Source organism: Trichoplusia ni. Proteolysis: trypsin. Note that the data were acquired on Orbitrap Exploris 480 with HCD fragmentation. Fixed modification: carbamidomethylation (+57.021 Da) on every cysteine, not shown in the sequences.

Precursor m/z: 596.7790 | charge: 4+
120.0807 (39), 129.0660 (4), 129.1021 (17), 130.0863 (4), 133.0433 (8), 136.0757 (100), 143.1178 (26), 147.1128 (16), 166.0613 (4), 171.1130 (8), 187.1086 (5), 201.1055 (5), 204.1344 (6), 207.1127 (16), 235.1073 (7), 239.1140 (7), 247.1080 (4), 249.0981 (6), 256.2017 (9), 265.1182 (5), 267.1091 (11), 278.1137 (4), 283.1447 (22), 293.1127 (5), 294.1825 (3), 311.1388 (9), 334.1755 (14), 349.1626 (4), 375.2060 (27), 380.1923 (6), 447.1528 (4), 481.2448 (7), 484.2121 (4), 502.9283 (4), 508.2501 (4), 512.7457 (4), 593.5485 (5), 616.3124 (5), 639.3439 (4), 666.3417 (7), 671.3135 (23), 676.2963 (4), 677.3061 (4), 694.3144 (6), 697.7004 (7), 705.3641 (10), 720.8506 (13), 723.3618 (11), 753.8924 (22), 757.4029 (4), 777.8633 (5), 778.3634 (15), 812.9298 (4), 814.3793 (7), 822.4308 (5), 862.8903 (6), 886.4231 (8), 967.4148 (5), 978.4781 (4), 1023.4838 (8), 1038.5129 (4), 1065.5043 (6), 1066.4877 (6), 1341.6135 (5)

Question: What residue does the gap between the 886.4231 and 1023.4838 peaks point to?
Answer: Gap of 137.0607 observed, consistent with residue mass 137.0589 for histidine (H).

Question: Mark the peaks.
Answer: y1 (147.11); y3 (375.21); y6 (666.34); y7 (723.36); y8 (886.42); y9 (1023.48); y12 (1341.61); y12²⁺ (671.31); y13²⁺ (720.85); y14²⁺ (778.36); b2 (171.11); b3 (334.18); b4 (481.24); y1-H2O (129.10); y1-NH3 (130.09); a2 (143.12); int. AY-CO (207.11); int. AY (235.11); int. YN (278.11); int. YF-CO (283.14); int. YF (311.14); int. GPGH (349.16); F immonium (120.08); Y immonium (136.08)

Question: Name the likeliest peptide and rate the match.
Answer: VAYFYNADVGNFHYGPGHPMK [99%]

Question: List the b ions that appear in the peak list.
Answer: b2, b3 and b4.

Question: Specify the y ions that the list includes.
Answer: y1, y3, y6, y7, y8, y9, y12, y13 and y14.

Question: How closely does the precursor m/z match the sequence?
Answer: Since the calculated m/z is 596.7784, the error works out to +1.0 ppm.